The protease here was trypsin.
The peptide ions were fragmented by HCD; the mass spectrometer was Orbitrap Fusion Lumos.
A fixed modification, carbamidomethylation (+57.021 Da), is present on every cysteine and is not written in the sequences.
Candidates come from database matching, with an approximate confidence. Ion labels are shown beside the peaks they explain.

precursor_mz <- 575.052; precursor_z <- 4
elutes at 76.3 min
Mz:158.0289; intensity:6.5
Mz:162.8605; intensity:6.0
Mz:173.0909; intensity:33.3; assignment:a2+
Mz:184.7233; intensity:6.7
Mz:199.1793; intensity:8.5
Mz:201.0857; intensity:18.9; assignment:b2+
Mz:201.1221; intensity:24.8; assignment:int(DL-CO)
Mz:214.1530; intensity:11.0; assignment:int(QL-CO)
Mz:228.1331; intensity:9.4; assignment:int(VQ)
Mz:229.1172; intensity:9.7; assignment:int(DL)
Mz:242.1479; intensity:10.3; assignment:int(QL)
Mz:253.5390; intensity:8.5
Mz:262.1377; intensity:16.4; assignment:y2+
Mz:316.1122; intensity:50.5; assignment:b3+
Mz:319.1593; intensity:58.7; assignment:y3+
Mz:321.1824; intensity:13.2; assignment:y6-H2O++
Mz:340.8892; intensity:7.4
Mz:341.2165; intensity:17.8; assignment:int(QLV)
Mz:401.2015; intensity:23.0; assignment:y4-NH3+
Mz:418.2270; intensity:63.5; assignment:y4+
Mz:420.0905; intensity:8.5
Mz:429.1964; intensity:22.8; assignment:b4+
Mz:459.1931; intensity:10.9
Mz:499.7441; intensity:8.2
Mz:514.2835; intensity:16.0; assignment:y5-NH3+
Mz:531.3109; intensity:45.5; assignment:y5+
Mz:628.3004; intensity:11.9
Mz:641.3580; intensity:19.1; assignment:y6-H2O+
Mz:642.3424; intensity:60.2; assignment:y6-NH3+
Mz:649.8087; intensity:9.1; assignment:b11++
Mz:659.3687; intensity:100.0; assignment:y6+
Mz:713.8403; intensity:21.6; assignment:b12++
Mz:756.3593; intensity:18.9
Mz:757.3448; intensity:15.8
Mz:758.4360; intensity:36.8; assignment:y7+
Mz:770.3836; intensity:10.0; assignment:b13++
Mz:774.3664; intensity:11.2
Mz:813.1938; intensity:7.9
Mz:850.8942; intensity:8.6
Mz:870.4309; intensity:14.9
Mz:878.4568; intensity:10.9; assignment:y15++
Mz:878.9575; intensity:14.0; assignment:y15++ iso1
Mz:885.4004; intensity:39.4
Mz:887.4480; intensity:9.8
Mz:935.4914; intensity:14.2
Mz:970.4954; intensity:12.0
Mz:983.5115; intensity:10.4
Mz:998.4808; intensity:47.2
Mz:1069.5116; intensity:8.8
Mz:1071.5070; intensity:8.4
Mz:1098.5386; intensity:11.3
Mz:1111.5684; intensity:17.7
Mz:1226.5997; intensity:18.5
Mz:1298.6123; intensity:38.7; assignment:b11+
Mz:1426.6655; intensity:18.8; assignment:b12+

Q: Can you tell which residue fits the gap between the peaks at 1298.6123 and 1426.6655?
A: The gap amounts to 128.0532; the matching residue is glutamine (Q) at residue mass 128.0586.

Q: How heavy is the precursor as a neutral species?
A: (m/z − 1.00728) × 4 = 2296.179 Da.

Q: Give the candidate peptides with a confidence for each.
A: AEDLLEQDRIDQLVQLVGDK
Match probability: 99%
Lower-ranked matches: nothing close

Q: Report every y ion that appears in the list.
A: y2, y3, y4, y5, y6, y7 and y15.

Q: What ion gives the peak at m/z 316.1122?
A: m/z 316.1122 is b3+: the first 3 residues (AED), charge 1+.

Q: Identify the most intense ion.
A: At m/z 659.3687: y6+, corresponding to the last 6 residues (QLVGDK), charge 1+.